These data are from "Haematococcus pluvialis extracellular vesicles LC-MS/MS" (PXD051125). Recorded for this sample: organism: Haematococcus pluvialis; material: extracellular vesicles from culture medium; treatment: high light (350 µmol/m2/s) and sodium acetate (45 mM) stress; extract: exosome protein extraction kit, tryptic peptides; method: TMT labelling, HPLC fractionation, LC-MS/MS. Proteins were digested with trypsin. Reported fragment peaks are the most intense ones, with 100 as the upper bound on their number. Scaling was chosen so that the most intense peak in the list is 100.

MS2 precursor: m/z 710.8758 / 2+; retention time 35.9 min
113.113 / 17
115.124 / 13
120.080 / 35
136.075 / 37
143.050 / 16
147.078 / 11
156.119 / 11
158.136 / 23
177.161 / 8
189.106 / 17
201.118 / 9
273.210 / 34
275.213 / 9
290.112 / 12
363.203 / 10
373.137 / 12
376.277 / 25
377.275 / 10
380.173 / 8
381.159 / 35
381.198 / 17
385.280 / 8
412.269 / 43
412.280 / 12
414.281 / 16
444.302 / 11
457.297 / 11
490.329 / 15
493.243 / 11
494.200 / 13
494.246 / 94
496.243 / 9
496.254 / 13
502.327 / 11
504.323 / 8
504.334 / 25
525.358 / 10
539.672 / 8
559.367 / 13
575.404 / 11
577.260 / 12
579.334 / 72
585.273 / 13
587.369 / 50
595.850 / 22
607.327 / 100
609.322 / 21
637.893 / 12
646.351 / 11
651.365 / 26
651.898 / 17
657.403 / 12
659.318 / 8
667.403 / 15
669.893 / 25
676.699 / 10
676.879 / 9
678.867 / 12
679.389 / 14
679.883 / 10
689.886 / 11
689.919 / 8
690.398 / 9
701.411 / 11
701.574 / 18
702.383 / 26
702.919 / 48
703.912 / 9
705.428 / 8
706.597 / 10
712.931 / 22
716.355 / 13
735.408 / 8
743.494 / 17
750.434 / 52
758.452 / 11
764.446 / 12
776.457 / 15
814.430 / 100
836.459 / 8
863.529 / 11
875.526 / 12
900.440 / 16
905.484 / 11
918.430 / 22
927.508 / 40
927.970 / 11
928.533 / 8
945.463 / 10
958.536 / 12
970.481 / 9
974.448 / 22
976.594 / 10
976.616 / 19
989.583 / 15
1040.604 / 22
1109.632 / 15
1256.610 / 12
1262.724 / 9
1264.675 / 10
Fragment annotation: 376.28: y1; 504.33: y3; 651.37: y4; 814.43: y5; 927.51: y6; 1040.60: y7; 381.16: b1; 494.25: b2; 607.33: b3; 974.45: b6; 587.37: y4-CH4SO; 750.43: y5-CH4SO; 976.59: y7-CH4SO; 579.33: a3; 136.08: imm(Y)
Match: [+229.1629]-C[+47.9847]IIYM[+15.9949]GAK[+229.1629] 90%
Modified residues: a TMT 6/10/11-plex tag on the N-terminus, trioxidation on C1, oxidation on M5 and a TMT 6/10/11-plex tag on K8
Chemical formula: C56[13C]8H107N11[15N]2O18S2
Calculated mass: 1419.7508 Da
Precursor mass error: -9.6 ppm
Source protein: Tryptophan synthase (HaLaN_20681, A0A699ZU41)
Neutral mass: 1419.737 Da